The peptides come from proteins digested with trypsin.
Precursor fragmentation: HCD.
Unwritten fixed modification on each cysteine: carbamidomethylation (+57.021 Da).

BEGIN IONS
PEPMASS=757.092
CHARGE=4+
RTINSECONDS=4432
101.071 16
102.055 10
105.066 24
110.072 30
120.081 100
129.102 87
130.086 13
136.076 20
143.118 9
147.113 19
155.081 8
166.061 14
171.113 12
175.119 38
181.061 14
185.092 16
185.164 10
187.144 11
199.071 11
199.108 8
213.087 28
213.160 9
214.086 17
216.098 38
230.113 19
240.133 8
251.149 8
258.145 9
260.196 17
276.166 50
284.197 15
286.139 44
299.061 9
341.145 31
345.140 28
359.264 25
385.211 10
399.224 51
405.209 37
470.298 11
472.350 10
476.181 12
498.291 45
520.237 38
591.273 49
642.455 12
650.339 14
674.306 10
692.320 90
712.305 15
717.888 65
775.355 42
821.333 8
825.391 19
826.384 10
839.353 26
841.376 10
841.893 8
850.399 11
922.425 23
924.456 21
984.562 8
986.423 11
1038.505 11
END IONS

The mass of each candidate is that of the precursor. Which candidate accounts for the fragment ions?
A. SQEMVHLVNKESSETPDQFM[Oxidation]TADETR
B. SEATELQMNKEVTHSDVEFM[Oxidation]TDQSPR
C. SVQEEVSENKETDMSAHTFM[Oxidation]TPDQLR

SQEMVHLVNKESSETPDQFM[Oxidation]TADETR, labeled A. Matching the b and y ions to the spectrum gives 16 for A, 1 for B and 1 for C.

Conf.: 99%
Fragment annotation: 101.071 -> immonium Q, 102.055 -> immonium E, 110.072 -> immonium H, 120.081 -> immonium F, 171.113 -> TP-28 internal, 175.119 -> y1, 185.092 -> PD-28 internal, 185.164 -> LV-28 internal, 199.071 -> b2-17, 199.108 -> TP internal, 213.087 -> PD internal, 213.160 -> LV internal, 216.098 -> b2, 240.133 -> KE-18 internal, 251.149 -> HL internal, 258.145 -> KE internal, 276.166 -> y2, 341.145 -> PDQ internal, 345.140 -> b3, 405.209 -> y3, 476.181 -> b4, 520.237 -> y4, 591.273 -> y5, 674.306 -> y6-18, 692.320 -> y6, 712.305 -> b6, 775.355 -> y7-64, 825.391 -> b7, 839.353 -> y7, 841.893 -> b15-17^2, 850.399 -> b15^2, 922.425 -> y8-64, 924.456 -> b8, 986.423 -> y8, 1038.505 -> b9